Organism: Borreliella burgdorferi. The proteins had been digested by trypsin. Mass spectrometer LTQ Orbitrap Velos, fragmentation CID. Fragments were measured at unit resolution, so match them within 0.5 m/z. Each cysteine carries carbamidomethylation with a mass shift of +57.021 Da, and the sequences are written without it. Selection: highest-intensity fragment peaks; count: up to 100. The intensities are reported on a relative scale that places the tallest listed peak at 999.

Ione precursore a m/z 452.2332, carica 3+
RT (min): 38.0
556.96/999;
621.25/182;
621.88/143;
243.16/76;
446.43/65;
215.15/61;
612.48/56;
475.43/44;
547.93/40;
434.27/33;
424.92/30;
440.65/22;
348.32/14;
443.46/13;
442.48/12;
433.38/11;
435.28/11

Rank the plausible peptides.
LEYTGIKSDGSGK (prob. 99%)

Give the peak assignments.
215.15 a(2)+ | 243.16 b(2)+ | 424.92 y(9)++ | 475.43 y(10)++ | 547.93 y(11)-H2O++ | 556.96 y(11)++ | 612.48 y(12)-H2O++ | 621.25 y(12)++

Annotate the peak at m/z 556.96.
At m/z 556.96: y(11)++, corresponding to the last 11 residues (YTGIKSDGSGK), charge 2+.

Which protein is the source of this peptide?
Outer surface protein A (ospA, Q09087), residues 145 to 157 (not unique: other genes encoding it, 6).

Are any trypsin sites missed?
1 left uncut: after K7.